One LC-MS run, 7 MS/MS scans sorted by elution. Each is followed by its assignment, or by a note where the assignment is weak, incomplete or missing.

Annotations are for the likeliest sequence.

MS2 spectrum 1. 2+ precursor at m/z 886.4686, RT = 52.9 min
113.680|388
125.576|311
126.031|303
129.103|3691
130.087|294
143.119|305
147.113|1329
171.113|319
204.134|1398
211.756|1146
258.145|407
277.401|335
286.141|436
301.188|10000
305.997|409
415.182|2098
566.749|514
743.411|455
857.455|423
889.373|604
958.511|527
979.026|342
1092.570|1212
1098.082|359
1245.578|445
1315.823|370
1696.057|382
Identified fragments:
y1	147.113
y2	204.134
y3	301.188
b2	286.141
b3	415.182
b7	889.373
b9 2+	566.749
b10	1245.578
y1-NH3	130.087
a1	129.103
a2	258.145
Likeliest peptide: (+57.02)-VEEVTNC(+57.02)KDLIIPGK, 0.75; other, 0.25

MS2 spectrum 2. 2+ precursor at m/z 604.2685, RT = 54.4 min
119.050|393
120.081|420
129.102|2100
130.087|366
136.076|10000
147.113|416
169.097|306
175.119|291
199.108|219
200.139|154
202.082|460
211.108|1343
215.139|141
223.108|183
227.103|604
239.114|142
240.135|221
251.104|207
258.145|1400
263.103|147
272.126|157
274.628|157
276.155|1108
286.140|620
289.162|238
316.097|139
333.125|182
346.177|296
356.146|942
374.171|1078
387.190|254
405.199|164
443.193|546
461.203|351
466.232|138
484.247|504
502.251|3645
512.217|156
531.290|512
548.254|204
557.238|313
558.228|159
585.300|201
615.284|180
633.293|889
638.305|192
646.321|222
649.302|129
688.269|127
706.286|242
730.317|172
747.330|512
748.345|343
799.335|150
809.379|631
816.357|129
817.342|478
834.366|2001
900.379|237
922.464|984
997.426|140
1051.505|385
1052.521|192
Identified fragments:
y1	147.113
y2	276.155
y3	405.199
y4	502.251
y5	633.293
y6	747.330
y7	834.366
y8	997.426
b2	211.108
b3	374.171
b4	461.203
b6	706.286
y1-H2O	129.102
y1-NH3	130.087
y2-H2O	258.145
y3-H2O	387.190
y5-H2O	615.284
y7-H2O	816.357
y7-NH3	817.342
b4-H2O	443.193
b5-H2O	557.238
b6-H2O	688.269
a3	346.177
int(PE-CO)	199.108
int(SN)	202.082
int(YS-CO)	223.108
int(PE)	227.103
int(YS)	251.104
int(SNM)	333.125
int(PEE)	356.146
Y immonium	136.076
Likeliest peptide: LN(-17.03)YSNMPEEK, 0.75; other, 0.25

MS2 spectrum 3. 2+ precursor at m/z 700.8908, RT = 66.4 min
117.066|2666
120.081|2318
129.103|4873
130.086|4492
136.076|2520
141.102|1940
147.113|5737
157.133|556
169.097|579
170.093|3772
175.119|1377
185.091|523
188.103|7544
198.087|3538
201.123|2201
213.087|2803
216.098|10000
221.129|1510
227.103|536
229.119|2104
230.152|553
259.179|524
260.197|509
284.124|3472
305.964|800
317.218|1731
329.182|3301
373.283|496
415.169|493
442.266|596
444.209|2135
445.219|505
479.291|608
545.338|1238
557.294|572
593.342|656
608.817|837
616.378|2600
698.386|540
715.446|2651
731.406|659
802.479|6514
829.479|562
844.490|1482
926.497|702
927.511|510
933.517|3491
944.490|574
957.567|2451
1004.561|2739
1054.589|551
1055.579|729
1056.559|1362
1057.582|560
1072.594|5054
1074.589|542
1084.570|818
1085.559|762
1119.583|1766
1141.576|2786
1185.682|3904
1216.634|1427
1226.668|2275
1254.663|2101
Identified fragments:
y1	147.113
y2	260.197
y3	317.218
y6	731.406
y7	844.490
y8	957.567
y8 2+	479.291
y9	1072.594
y10	1185.682
y10 2+	593.342
b2	216.098
b3	329.182
b4	444.209
b5	557.294
b9	1084.570
b10	1141.576
b11	1254.663
y1-H2O	129.103
y1-NH3	130.086
y9-H2O	1054.589
y9-NH3	1055.579
b2-H2O	198.087
a1	117.066
a2	188.103
a11	1226.668
int(ID-CO)	201.123
int(ID)	229.119
Likeliest peptide: (+57.02)-SAIDILREEGIK, 0.70; other, 0.30

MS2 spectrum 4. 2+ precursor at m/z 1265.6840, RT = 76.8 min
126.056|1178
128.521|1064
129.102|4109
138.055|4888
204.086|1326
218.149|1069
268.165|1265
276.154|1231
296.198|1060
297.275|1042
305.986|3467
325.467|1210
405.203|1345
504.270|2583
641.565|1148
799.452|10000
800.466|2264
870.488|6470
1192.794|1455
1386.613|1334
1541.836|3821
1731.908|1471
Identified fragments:
y2	276.154
y3	405.203
y4	504.270
y7	799.452
y8	870.488
y15	1541.836
y1-H2O	129.102
int(VAP)	268.165
int(PVV)	296.198
Likeliest peptide: SIVKDNAFIGSNSNLVAPVVVEEK picked at isotope +1, 0.80; SIVKDN(+0.98)AFIGSNSNLVAPVVVEEK, 0.05

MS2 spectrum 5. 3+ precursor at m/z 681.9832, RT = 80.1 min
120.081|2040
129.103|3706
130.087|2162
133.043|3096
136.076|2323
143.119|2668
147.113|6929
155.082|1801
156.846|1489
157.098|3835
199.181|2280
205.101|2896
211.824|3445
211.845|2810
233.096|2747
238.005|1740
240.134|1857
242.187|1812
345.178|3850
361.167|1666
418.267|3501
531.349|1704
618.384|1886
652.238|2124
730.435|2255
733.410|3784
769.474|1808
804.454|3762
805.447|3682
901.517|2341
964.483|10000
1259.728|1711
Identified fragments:
y1	147.113
y4	418.267
y5	531.349
y6	618.384
y7	733.410
y8	804.454
y9	964.483
b2	233.096
y1-H2O	129.103
y1-NH3	130.087
y2-H2O	242.187
a2	205.101
C(cam) immonium	133.043
Likeliest peptide: TMAC(+57.02)GMAGLSVC(+57.02)ADSLSAIK picked at isotope +1, 0.90

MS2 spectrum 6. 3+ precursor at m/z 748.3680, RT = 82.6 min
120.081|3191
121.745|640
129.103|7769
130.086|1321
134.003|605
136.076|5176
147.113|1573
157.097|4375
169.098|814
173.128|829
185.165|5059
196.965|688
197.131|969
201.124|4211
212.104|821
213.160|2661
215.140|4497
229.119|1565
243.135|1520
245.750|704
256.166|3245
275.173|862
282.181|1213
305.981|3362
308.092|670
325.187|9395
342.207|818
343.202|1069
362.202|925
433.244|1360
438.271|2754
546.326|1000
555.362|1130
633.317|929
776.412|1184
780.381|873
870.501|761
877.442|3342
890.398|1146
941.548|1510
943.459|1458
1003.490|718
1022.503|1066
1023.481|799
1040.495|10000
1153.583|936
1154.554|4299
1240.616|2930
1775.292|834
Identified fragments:
y1	147.113
y3	362.202
y4	433.244
y5	546.326
y7	776.412
b2	213.160
b9	890.398
b10	1003.490
y1-H2O	129.103
y1-NH3	130.086
y9-H2O	1022.503
y9-NH3	1023.481
a2	185.165
int(GGP)	212.104
Y immonium	136.076
Likeliest peptide: VIMGGPM(+15.99)MGIAQYTTEIATNK picked at isotope +1, 0.30; VIMGGPMM(+15.99)GIAQYTTEIATNK picked at isotope +1, 0.25; VIM(+15.99)GGPMMGIAQYTTEIATNK picked at isotope +1, 0.25; other, 0.20

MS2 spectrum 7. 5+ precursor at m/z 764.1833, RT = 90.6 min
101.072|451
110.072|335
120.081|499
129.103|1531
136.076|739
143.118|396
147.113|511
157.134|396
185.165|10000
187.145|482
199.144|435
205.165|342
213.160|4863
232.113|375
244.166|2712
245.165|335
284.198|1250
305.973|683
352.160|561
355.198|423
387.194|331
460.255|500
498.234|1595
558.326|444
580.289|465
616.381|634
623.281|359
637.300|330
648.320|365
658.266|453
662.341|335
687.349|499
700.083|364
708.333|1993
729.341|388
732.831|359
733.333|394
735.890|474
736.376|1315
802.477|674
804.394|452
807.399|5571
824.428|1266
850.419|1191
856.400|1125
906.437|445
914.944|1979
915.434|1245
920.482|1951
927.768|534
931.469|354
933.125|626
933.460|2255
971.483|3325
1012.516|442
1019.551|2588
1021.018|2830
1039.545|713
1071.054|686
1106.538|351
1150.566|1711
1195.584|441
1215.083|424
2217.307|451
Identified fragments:
y1	147.113
y2	244.166
y5	558.326
y7	824.428
y10	1195.584
y11 2+	662.341
y12 2+	735.890
y14 2+	850.419
y15 2+	914.944
y16 2+	971.483
y17 2+	1021.018
y19 2+	1150.566
y25 3+	933.125
b2	213.160
b3	284.198
b8	920.482
b9	1019.551
y1-H2O	129.103
y3-NH3	355.198
y7-NH3	807.399
y8-H2O 2+	460.255
y15-NH3 2+	906.437
y17-NH3 2+	1012.516
a2	185.165
int(VV)	199.144
int(PGGSAQ)	498.234
Q immonium	101.072
H immonium	110.072
F immonium	120.081
y25 3+ isotope	933.460
Likeliest peptide: VIAIEQHEVPGGSAQC(+57.02)VVIENDFKEELHESVQPK picked at isotope +1, 0.75; VIAIEQHEVPGGSAQ(+0.98)C(+57.02)VVIENDFKEELHESVQPK, 0.15

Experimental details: The specimen is from Clostridioides difficile 630. The sample: strain: 630; material: spores; extract: total spore proteins, urea 8 M. Digestion: trypsin. Spectra were recorded on Q Exactive HF using HCD fragmentation.